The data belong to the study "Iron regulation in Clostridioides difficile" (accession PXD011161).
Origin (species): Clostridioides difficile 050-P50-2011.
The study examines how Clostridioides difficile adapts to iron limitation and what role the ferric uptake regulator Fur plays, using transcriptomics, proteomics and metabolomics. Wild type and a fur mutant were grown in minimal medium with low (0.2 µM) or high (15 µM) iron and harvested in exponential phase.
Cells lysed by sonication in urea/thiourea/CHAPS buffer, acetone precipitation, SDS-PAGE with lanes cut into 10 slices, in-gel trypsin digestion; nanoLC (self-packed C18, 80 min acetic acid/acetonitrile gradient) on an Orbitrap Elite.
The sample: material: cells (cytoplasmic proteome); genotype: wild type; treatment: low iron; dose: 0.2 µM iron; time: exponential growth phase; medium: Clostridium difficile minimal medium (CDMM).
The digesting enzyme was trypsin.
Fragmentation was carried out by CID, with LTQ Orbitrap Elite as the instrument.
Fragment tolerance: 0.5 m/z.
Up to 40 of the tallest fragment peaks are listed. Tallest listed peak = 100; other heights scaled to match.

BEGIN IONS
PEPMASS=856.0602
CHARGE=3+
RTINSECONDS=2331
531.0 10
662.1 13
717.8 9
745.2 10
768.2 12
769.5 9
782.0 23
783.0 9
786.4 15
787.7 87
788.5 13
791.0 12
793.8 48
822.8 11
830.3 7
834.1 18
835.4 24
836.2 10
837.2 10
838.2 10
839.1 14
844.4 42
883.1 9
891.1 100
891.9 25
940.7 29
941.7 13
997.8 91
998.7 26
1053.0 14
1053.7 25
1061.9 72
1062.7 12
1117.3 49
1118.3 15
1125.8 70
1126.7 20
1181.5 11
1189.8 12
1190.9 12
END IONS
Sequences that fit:
  TSQQQNVNSEQFDLGNEEENKK (confidence 0.90)
PTMs: none
Elemental formula: C104H164N32O44
Mass error: +0.3 ppm
Bonds covered: 10 of 21
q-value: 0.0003
Neutral mass: 2565.159 Da
Residues the ladder does not order: T1-S2, S9-Q11, F12-D13, L14-G15, N16-K22
Ion assignments: y15(2+) = 891.1, y17(2+) = 997.8, y18(2+) = 1061.9, y19(2+) = 1125.8, y20(3+) = 793.8, y16(2+) = 940.7, y14(2+) = 834.1, b7 = 786.4, b15(2+) = 839.1, y11(2+) = 662.1, y20(2+) = 1189.8, y9(2+) = 531.0